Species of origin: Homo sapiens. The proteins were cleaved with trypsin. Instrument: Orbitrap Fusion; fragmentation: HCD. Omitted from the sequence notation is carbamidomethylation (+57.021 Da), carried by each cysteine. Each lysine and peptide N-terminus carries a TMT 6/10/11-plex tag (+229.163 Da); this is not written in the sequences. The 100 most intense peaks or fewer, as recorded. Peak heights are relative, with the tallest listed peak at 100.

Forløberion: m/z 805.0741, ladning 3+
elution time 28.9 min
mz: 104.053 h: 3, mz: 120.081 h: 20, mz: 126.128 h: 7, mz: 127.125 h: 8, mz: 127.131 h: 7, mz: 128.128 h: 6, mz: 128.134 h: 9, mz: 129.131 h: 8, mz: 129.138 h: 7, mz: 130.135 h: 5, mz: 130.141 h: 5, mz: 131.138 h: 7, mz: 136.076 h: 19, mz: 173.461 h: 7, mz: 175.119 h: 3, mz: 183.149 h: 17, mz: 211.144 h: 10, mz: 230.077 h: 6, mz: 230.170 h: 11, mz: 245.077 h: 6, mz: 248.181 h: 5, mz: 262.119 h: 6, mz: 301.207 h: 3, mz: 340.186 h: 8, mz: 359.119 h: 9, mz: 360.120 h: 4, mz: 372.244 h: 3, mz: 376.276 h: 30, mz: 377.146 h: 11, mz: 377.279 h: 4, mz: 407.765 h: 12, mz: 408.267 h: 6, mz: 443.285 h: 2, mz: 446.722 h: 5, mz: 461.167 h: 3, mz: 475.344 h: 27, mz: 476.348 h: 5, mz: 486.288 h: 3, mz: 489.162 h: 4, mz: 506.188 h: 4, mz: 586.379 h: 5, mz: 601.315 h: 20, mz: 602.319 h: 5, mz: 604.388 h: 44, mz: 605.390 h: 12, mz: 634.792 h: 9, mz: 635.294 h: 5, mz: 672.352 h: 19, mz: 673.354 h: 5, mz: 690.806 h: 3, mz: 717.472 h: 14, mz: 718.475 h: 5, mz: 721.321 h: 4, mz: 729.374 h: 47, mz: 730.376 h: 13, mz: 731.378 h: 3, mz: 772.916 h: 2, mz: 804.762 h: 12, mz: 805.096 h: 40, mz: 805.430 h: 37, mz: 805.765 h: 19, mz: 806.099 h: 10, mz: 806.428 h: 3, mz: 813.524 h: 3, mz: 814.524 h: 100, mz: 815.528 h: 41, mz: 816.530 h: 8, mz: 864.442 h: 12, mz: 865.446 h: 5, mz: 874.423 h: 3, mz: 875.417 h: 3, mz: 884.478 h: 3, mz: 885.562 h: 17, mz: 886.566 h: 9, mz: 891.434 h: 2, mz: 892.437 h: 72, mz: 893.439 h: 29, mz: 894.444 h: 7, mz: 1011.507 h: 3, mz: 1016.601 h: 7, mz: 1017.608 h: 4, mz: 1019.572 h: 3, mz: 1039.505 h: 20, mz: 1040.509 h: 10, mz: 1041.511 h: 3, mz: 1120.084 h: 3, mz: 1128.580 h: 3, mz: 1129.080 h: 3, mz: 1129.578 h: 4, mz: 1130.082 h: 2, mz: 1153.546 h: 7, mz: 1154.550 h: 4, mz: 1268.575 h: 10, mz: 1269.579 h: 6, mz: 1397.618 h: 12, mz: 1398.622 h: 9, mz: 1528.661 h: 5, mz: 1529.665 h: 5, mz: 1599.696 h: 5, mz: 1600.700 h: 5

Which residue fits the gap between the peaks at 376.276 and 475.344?
A gap of 99.068 fits valine (V), residue mass 99.068.

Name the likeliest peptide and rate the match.
AANDAGYFNDEMAPIEVK (firm)

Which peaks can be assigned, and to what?
m/z 814.524: y5
m/z 892.437: b7
m/z 729.374: b6
m/z 604.388: y3
m/z 815.528: y5 isotope
m/z 376.276: y1
m/z 893.439: b7 isotope
m/z 475.344: y2
m/z 120.081: imm. F
m/z 1039.505: b8
m/z 601.315: b4
m/z 136.076: imm. Y
m/z 672.352: b5
m/z 183.149: int(PI-CO)
m/z 885.562: y6
m/z 717.472: y4
m/z 730.376: b6 isotope
m/z 407.765: y5 2+
m/z 864.442: a7
m/z 605.390: y3 isotope
m/z 1397.618: b11
m/z 230.170: tag ion
m/z 377.146: int(FND)
m/z 1040.509: b8 isotope
m/z 1268.575: b10
m/z 211.144: int(PI)
m/z 886.566: y6 isotope
m/z 128.134: reporter
m/z 359.119: int(NDE)
m/z 1398.622: b11 isotope
m/z 816.530: y5 2nd isotope
m/z 340.186: int(PIE)
m/z 129.131: reporter
m/z 127.125: reporter
m/z 131.138: reporter
m/z 126.128: reporter
m/z 1153.546: b9
m/z 127.131: reporter
m/z 1016.601: y7
m/z 129.138: reporter
m/z 894.444: b7 2nd isotope
m/z 245.077: int(DE)
m/z 128.128: reporter
m/z 230.077: int(ND)
m/z 408.267: y5 2+ isotope
m/z 1269.579: b10 isotope
m/z 262.119: int(FN)
m/z 130.141: reporter
m/z 1529.665: b12 isotope
m/z 1528.661: b12
m/z 602.319: b4 isotope
m/z 476.348: y2 isotope
m/z 1599.696: b13
m/z 130.135: reporter
m/z 586.379: y3-H2O
m/z 1600.700: b13 isotope
m/z 865.446: a7 isotope
m/z 718.475: y4 isotope
m/z 673.354: b5 isotope
m/z 360.120: int(NDE) isotope
m/z 1154.550: b9 isotope
m/z 377.279: y1 isotope
m/z 506.188: int(FNDE)
m/z 1017.608: y7 isotope
m/z 486.288: b3
m/z 1041.511: b8 2nd isotope
m/z 1011.507: a8
m/z 104.053: imm. M
m/z 372.244: b2
m/z 874.423: b7-H2O
m/z 301.207: b1
m/z 731.378: b6 2nd isotope
m/z 443.285: y6 2+

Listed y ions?
y1, y2, y3, y4, y5, y6 and y7.

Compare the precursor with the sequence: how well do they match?
The theoretical m/z is 805.0752, which gives an error of -1.3 ppm.

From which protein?
3-ketoacyl-CoA thiolase, mitochondrial (ACAA2, P42765), residues 192 to 209.

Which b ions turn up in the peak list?
b1, b2, b3, b4, b5, b6, b7, b8, b9, b10, b11, b12 and b13.